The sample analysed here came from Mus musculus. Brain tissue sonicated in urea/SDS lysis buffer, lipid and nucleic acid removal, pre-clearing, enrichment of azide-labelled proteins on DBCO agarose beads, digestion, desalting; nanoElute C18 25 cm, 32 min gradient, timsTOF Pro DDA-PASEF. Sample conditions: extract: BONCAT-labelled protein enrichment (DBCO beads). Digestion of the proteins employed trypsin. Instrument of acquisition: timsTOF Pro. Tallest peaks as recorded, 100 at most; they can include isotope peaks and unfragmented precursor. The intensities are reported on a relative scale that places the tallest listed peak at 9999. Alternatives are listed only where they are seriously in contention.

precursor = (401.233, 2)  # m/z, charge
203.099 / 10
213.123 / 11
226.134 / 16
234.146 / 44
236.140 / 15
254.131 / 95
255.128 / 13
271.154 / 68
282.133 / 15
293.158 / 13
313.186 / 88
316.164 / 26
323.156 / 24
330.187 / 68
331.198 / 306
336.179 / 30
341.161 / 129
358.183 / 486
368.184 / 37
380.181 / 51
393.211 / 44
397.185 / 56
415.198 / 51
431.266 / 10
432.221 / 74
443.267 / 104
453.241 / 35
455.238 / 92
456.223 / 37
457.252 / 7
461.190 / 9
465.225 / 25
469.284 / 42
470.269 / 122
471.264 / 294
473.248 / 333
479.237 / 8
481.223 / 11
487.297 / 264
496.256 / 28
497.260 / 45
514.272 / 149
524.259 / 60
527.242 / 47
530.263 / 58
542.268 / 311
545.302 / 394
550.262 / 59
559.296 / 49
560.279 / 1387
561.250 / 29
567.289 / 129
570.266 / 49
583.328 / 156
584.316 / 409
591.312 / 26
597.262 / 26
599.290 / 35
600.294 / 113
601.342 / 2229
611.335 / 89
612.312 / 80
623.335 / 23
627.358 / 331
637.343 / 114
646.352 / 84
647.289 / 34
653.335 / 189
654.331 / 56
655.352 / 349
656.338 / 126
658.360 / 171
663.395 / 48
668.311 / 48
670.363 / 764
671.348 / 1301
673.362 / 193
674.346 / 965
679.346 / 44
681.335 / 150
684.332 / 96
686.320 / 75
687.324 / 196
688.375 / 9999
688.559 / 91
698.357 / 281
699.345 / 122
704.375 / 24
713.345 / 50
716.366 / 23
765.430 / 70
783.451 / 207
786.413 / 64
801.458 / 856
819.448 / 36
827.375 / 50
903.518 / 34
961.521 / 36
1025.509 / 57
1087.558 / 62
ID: LSNRPSK, 98%
Mods: none; Calculated mass: 800.4505 Da; Share of listed intensity explained: 69%; Bonds covered: 6 of 6; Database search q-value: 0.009; Protein: Phosphatase and actin regulator 1 (Phactr1, Q2M3X8); Position in protein: 428-434; Organism: Mus musculus; Measured neutral mass: 800.451 Da; Stretches of unproven order: none
Peaks accounted for:
y_2: 234.146
b_4²⁺: 236.140
y_3-H2O: 313.186
y_3: 331.198
y_6-NH3²⁺: 336.179
internal SNR: 358.183
internal SNRP: 455.238
y_4-H2O: 469.284
y_4-NH3: 470.269
b_4: 471.264
y_4: 487.297
y_5-H2O: 583.328
y_5-NH3: 584.316
y_5: 601.342
a_6: 627.358
b_6-H2O: 637.343
b_6: 655.352
y_6-H2O: 670.363
y_6-NH3: 671.348
y_6: 688.375
precursor: 801.458